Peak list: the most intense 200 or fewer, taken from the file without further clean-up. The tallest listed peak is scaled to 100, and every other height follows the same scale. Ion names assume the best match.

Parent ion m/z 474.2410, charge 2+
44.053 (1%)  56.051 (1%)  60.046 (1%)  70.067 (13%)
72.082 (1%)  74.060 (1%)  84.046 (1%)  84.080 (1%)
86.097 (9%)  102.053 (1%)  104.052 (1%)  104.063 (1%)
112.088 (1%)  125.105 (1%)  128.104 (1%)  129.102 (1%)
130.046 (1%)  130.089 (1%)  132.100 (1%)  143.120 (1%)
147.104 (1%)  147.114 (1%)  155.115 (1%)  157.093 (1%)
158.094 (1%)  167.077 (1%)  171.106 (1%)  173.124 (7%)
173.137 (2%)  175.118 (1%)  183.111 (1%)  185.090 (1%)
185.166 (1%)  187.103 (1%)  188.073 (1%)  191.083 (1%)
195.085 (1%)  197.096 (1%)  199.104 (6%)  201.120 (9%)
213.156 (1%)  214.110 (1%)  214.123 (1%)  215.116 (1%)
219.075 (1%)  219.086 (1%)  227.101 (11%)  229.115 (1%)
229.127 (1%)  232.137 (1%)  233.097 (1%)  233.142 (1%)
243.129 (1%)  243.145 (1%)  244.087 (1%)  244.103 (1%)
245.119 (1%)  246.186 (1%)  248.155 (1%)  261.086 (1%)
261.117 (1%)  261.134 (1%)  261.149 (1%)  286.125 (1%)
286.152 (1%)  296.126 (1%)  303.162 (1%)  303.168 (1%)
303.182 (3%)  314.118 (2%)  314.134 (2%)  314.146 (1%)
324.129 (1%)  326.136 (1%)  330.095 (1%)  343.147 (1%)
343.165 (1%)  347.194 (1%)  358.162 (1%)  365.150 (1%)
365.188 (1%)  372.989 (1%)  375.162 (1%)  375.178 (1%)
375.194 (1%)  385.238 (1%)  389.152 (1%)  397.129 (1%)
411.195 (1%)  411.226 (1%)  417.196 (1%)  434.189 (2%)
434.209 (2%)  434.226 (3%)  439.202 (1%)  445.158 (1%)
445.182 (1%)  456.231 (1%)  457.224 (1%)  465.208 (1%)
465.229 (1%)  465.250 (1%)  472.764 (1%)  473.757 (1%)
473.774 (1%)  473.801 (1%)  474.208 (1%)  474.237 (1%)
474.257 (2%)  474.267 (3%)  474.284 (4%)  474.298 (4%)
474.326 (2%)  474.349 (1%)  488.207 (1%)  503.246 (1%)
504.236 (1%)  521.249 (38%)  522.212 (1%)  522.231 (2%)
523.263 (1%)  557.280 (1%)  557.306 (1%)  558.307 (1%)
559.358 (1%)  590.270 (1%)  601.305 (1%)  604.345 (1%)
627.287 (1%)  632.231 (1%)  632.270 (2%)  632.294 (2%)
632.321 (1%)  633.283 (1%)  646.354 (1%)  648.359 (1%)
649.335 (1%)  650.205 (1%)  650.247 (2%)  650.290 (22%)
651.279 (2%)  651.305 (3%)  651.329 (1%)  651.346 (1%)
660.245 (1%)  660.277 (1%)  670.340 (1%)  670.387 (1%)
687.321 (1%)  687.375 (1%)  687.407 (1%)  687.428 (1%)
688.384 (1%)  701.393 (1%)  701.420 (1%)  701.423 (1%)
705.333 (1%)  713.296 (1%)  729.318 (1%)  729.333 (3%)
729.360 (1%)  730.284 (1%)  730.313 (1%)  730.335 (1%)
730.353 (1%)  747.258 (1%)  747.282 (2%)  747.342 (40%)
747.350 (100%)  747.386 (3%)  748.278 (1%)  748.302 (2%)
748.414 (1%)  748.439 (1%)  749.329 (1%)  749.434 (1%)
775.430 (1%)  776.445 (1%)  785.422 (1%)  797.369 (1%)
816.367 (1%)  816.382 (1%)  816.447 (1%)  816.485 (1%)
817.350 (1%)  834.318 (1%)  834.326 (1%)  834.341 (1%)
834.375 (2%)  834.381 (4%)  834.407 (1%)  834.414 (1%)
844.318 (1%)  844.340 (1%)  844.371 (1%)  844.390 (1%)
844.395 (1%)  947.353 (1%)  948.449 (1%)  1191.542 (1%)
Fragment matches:
ion	m/z
y1 +R	175.118
y2 +G	232.137
y3 +A	303.182
y4 +M	434.226
y5 +S	521.249
y5^2	261.134
y6 +E	650.290
y7 +P	747.342
y8 +S	834.375
b2 +LS	201.120
y1-NH3	158.094
y2-NH3	215.116
y3-NH3	286.152
y4-NH3	417.196
y5-H2O	503.246
y5-NH3	504.236
y6-H2O	632.294
y6-NH3	633.283
y7-H2O	729.333
y7-NH3	730.313
y8-H2O	816.367
y8-NH3	817.350
b2-H2O	183.111
b6-H2O	627.287
a2	173.124
precursor-H2O^2	465.229
precursor^2	474.237
int SP-CO	157.093
int SP-H2O	167.077
int SP	185.090
int SM-CO	191.083
int PE-CO	199.104
int SM	219.075
int PE	227.101
int SPE-H2O	296.126
int SPE	314.134
imm(S)	60.046
imm(P)	70.067
imm(E-H2O)	84.046
imm(L/I)	86.097
imm(E)	102.053
imm(M)	104.052
imm(R-NH3)	112.088
y2 iso1	233.142
Suggested sequence: LSPESMAGR (very strong, 99%)
Calculated mass: 946.4542 Da; Matched intensity: 46%; Bond coverage: 8 of 8; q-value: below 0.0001; Observed mass: 946.467 Da; Order not shown by the fragments: none

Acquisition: The sample: organism: Lactobacillus reuteri; strain: ATCC 23272; material: cell pellet; time: 60 h growth; medium: MRS broth, anaerobic. Protein cleavage by trypsin. The instrument was TripleTOF 5600.